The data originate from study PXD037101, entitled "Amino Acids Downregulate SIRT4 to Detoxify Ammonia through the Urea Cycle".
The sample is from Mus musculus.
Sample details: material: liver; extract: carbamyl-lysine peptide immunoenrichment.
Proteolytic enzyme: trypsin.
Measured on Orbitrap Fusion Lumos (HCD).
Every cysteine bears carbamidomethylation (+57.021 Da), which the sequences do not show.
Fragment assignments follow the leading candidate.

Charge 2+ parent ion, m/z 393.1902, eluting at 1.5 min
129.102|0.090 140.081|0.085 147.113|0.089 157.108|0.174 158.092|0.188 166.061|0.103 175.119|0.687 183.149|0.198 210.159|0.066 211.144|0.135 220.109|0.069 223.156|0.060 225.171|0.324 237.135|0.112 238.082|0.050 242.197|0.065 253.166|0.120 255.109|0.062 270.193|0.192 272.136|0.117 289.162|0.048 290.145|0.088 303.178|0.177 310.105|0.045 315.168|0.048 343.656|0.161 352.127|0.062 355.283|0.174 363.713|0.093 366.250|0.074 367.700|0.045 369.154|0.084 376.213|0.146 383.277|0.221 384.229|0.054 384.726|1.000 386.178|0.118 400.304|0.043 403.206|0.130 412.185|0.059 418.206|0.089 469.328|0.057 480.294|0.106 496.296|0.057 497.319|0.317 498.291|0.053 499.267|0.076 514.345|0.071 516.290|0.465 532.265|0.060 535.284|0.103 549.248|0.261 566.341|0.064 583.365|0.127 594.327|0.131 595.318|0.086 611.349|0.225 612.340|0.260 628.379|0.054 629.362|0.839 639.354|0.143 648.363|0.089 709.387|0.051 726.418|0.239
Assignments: y1-H2O 157.108, y1-NH3 158.092, y1 175.119, b2 237.135, y3 303.178, y6^2 343.656, y4 418.206, y5 549.248
What it could be:
  VHMDGAR 98%
Calculated mass: 784.3650 Da; Explained intensity: 19%; Bond coverage: 5 of 6; Species: Mus musculus; Observed mass: 784.366 Da; Residues whose order the peaks leave open: G5-A6